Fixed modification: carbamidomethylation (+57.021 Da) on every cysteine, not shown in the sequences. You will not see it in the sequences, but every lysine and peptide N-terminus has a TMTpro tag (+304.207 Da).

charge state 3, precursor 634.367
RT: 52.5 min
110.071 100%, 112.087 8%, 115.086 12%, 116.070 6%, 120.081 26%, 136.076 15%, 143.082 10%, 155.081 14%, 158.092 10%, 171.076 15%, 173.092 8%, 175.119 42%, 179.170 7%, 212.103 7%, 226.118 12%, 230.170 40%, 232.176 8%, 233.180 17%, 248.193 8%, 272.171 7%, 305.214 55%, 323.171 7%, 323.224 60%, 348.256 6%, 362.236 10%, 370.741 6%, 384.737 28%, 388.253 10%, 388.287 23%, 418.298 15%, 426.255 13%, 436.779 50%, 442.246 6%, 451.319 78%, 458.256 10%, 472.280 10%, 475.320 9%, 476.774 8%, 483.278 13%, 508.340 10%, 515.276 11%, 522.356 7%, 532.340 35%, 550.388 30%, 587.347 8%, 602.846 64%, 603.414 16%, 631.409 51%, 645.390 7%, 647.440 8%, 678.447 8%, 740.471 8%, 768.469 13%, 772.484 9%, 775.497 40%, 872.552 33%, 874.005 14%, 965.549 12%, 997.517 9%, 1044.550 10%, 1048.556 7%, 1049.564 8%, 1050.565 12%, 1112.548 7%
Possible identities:
  LNVHM(ox)NPPQVK (prob. 99%)
Molecular formula: C72[13C]14H143N19[15N]4O22S | Calculated mass: 1900.0850 Da | Bonds covered: 10 of 10 | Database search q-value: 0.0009 | Stretches of unproven order: none
Peaks accounted for: 110.07 Imm-H | 212.10 int(NP) | 226.12 int(PQ) | 305.21 cleaved tag | 323.17 int(PPQ) | 384.74 b4++ | 388.25 y4++ | 418.30 b1 | 436.78 y5++ | 451.32 y1 | 458.26 b5++ | 515.28 b6++ | 532.34 b2 | 550.39 y2 | 603.41 a3 | 631.41 b3 | 678.45 y3 | 740.47 a4 | 768.47 b4 | 775.50 y4 | 872.55 y5 | 965.55 b6-CH4SO

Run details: Species sampled: Homo sapiens. Digest: trypsin. Instrument = Orbitrap Exploris 480; fragmentation = HCD.